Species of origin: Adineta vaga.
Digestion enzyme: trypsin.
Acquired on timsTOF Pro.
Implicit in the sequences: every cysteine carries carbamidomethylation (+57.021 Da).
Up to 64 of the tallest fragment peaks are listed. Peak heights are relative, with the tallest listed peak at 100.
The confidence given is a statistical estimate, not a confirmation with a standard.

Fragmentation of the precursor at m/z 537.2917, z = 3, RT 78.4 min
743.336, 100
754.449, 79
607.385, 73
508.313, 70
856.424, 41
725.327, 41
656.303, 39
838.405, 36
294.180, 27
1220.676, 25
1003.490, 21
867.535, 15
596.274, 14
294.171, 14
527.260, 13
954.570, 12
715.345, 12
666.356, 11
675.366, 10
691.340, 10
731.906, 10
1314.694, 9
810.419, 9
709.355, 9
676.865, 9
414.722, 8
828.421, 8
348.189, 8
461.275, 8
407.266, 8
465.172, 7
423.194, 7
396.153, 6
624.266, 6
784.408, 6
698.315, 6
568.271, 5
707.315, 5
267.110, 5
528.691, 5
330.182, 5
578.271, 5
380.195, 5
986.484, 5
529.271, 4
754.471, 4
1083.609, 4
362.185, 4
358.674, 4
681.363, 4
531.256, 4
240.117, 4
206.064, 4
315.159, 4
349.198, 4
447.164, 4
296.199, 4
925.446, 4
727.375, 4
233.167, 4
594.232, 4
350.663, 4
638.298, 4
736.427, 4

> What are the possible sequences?
FLEHESIFVTIFK
Confidence in the match: 99%

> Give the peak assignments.
  294.18 y2 +FK
  407.27 y3 +I
  508.31 y4 +T
  607.39 y5 +V
  754.45 y6 +F
  867.54 y7 +I
  954.57 y8 +S
  1083.61 y9 +E
  1220.68 y10 +H
  675.37 y11^2 +E
  731.91 y12^2 +L
  527.26 b4
  656.30 b5 +E
  743.34 b6 +S
  856.42 b7 +I
  1003.49 b8 +F
  666.36 y11-H2O^2
  638.30 b5-H2O
  725.33 b6-H2O
  838.41 b7-H2O
  233.17 a2
  715.35 a6
  828.42 a7
  267.11 int. EH
  362.19 int. LEH-H2O
  380.20 int. LEH
  396.15 int. EHE
  461.28 int. IFVT